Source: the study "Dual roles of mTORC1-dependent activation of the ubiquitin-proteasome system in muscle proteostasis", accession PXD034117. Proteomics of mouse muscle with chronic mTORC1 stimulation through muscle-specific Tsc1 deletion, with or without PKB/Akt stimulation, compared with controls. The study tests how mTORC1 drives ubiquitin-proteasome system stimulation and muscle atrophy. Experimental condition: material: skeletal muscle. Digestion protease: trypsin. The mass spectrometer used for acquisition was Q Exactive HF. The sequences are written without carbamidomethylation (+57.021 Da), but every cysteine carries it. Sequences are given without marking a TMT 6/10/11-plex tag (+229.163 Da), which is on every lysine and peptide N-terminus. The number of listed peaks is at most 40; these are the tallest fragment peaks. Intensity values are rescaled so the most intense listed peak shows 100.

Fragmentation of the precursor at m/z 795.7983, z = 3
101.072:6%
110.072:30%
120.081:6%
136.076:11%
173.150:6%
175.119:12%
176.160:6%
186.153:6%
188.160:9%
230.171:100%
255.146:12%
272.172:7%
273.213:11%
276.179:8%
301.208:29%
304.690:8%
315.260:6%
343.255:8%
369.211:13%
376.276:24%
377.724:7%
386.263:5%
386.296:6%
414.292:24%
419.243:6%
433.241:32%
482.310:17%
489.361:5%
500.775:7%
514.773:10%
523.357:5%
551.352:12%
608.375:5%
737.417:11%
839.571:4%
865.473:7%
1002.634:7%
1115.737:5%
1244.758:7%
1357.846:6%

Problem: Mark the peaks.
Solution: 175.119 -> y1 +R; 272.172 -> y2 +P; 482.310 -> y4 +PL; 839.571 -> y5 +K; 1002.634 -> y6 +Y; 1244.758 -> y8 +EL; 1357.846 -> y9 +L; 301.208 -> b1 +A; 414.292 -> b2 +L; 551.352 -> b3 +H; 276.179 -> b3++; 608.375 -> b4 +G; 304.690 -> b4++; 737.417 -> b5 +E; 369.211 -> b5++; 865.473 -> b6 +Q; 433.241 -> b6++; 514.773 -> b7++ +Y; 255.146 -> y2-NH3; 273.213 -> a1; 386.296 -> a2; 523.357 -> a3; 101.072 -> imm Q; 110.072 -> imm H; 136.076 -> imm Y; 230.171 -> tag ion

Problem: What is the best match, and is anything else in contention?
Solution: ALHGEQYLELYKPLPR (confidence 99%)

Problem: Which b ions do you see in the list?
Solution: b1, b2, b3, b4, b5, b6 and b7.